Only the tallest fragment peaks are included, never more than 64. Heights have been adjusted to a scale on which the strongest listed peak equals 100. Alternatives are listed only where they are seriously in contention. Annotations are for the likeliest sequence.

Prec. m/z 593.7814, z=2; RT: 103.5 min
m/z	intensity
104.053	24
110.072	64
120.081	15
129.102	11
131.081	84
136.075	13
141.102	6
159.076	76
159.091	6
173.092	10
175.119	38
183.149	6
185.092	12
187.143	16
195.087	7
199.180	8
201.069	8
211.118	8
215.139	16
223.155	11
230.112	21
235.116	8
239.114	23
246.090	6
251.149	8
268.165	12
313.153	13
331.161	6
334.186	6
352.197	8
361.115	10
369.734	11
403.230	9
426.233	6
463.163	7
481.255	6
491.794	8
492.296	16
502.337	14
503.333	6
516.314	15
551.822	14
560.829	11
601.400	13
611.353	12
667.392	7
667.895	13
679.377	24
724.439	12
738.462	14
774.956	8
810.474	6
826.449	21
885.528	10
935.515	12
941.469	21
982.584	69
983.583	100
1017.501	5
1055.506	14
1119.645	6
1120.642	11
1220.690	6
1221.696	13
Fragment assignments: 104.05 imm(M), 120.08 imm(F), 136.08 imm(Y), 175.12 y1, 246.09 b2, 361.12 b3, 403.23 y3, 516.31 y4, 679.38 y5, 826.45 y6, 941.47 y7, 1055.51 y8
Ranked matches: {"MNDFYILDR": 0.99}
PTMs: none
Formula: C53H79N13O16S
Calculated mass: 1185.5488 Da
Precursor mass error: -0.5 ppm
Cleavages seen: 7 of 8
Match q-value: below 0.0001
Protein: Anoctamin-6 (Ano6, Q6P9J9)

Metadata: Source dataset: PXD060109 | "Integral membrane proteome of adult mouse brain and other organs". Origin (species): Mus musculus. The sample: genotype: wild type; material: spleen; extract: integral membrane fraction (carbonate-extracted); time: adult. Digestion: trypsin.